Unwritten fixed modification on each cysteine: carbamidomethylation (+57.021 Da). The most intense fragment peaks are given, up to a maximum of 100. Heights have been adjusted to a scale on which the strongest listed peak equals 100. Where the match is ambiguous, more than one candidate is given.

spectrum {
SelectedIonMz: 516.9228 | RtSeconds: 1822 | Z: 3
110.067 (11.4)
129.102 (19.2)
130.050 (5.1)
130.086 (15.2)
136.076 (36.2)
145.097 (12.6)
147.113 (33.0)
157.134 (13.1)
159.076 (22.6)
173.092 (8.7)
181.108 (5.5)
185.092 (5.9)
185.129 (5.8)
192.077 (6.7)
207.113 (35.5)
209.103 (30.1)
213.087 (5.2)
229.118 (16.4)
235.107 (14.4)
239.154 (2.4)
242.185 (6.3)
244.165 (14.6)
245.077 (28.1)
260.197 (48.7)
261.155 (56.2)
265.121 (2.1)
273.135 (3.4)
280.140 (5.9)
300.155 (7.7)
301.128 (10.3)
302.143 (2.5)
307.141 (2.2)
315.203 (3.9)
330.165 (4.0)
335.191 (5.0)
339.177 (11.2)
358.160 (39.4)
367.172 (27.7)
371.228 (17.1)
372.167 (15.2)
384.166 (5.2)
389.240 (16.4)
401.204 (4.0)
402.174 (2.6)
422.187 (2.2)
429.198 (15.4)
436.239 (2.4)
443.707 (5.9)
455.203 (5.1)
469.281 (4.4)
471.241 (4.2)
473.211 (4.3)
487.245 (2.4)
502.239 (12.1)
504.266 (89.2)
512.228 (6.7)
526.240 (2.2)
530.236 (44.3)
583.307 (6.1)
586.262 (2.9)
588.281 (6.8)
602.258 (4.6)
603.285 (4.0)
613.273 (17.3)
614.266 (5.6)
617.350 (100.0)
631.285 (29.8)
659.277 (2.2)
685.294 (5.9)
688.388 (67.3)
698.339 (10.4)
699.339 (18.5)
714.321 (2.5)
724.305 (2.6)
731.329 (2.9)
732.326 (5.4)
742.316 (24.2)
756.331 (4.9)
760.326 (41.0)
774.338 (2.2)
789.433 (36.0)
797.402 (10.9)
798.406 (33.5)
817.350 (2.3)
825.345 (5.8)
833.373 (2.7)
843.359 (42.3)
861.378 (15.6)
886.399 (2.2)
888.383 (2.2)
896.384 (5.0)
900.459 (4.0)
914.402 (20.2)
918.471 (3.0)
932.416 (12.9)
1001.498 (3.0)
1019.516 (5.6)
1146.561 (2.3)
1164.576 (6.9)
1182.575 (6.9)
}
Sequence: SAAHYTETAIDEIK
Est. probability: 0.99
Molecular formula: C67H105N17O25
Intensity explained: 75%
Cleavages seen: 11 of 13
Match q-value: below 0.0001
Organism: Sordaria macrospora
Precursor neutral mass: 1547.747 Da
Order not fixed by the main ion series: S1-A2, A3-H4
Interpreted peaks: 129.102 y1-18, 130.086 y1-17, 136.076 imm Y, 145.097 int. TA-28, 147.113 y1, 157.134 int. AI-28, 159.076 b2, 173.092 int. TA, 181.108 int. AH-28, 185.129 int. AI, 209.103 int. AH, 229.118 int. ID, 242.185 y2-18, 245.077 int. DE, 260.197 y2, 273.135 int. HY-28, 280.140 int. AAH, 300.155 int. AID, 301.128 int. HY, 307.141 b6-18^2, 339.177 a4, 358.160 int. IDE, 367.172 b4, 371.228 y3-18, 372.167 int. AHY, 384.166 int. HYT-18, 389.240 y3, 401.204 int. TAID, 402.174 int. HYT, 422.187 b8-18^2, 429.198 int. AIDE, 471.241 int. IDEI, 473.211 int. AHYT, 487.245 y4-17, 502.239 a5, 504.266 y4, 512.228 b5-18, 530.236 b5, 603.285 a6, 613.273 b6-18, 617.350 y5, 631.285 b6, 688.388 y6, 732.326 a7, 742.316 b7-18, 760.326 b7, 789.433 y7, 833.373 a8, 843.359 b8-18, 861.378 b8, 900.459 y8-18, 914.402 b9-18, 918.471 y8, 932.416 b9, 1164.576 y10-18
Looks chimeric with: AYVDFTTSK/2 at m/z 516.26, with 235.107 b2, 335.191 y3, 436.239 y4, 583.307 y5, 698.339 y6, 797.402 y7

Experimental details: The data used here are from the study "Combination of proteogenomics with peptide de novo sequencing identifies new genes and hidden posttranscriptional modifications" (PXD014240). Sample organism: Sordaria macrospora. The peptides result from digestion with trypsin.